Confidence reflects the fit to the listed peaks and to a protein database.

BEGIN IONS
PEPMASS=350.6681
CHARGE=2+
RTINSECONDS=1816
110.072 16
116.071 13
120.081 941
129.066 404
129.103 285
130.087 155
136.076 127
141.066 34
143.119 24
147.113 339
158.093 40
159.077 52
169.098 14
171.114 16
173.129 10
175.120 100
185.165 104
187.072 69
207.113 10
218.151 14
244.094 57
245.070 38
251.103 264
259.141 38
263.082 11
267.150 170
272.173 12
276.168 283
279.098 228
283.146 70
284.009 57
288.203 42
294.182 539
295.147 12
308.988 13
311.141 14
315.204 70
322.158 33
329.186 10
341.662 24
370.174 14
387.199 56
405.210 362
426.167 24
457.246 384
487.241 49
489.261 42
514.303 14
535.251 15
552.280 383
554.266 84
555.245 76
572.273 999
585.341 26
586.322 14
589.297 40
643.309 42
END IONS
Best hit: GADYFK, probability 98%
PTMs: none | Theoretical neutral mass: 699.3228 Da | Matched intensity: 71% | Residues whose order the peaks leave open: none
Annotated peaks: immonium F at 120.081, b2 at 129.066, y1-H2O at 129.103, y1-NH3 at 130.087, immonium Y at 136.076, y1 at 147.113, int. AD-CO at 159.077, int. AD at 187.072, b3 at 244.094, int. DY-CO at 251.103, int. DY at 279.098, int. YF-CO at 283.146, y2 at 294.182, int. YF at 311.141, y5++ at 322.158, precursor-H2O++ at 341.662, int. DYF at 426.167, y3 at 457.246, y4-H2O at 554.266, y4-NH3 at 555.245, y4 at 572.273, y5 at 643.309

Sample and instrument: Biological source: Homo sapiens. Protease for the digest: trypsin. Method used for fragmentation: HCD.